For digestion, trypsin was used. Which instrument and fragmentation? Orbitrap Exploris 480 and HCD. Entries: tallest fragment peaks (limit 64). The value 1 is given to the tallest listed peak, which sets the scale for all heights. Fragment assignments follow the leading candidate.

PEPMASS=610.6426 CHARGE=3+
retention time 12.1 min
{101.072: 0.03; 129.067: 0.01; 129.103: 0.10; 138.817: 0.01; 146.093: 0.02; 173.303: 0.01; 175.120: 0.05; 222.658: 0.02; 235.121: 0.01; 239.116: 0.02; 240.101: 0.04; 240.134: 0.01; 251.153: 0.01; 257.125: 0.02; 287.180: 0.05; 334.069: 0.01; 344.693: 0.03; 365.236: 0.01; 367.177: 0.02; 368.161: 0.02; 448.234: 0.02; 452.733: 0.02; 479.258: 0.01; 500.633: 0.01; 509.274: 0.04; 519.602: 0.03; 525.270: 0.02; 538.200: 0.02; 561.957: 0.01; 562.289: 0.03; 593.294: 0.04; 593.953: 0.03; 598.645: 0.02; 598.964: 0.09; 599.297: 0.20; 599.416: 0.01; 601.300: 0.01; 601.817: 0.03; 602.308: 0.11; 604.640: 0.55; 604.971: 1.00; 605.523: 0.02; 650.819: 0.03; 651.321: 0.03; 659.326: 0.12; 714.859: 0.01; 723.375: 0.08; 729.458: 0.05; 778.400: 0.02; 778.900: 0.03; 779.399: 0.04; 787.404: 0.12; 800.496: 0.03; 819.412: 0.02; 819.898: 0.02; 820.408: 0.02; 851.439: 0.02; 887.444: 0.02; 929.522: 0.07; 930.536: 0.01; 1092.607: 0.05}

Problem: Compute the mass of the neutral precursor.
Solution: The calculation (m/z − 1.00728) × 3 returns 1828.906 Da.

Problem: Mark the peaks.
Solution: 604.971 parent-NH3^3+, 604.640 parent-H2O^3+, 659.326 y_11^2+, 787.404 y_13^2+, 602.308 y_10^2+, 723.375 y_12^2+, 175.120 y_1, 287.180 y_4^2+, 779.399 y_13-NH3^2+ 13C, 240.101 b_2-NH3, 509.274 y_8^2+, 593.294 y_10-H2O^2+, 778.900 y_13-NH3^2+, 101.072 a_1, 344.693 y_5^2+, 651.321 y_11-NH3^2+ 13C, 650.819 y_11-NH3^2+, 368.161 b_3-NH3, 778.400 y_13-H2O^2+, 851.439 y_14^2+, 239.116 b_2-H2O, 819.898 b_14-NH3^2+, 367.177 b_3-H2O, 819.412 b_14-H2O^2+, 452.733 y_7^2+, 222.658 y_3^2+, 257.125 b_2, 525.270 y_13^3+, 887.444 y_7-NH3, 714.859 y_12-NH3^2+

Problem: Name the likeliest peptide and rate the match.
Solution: QQQKNGEISEDELRR
Match probability: 99%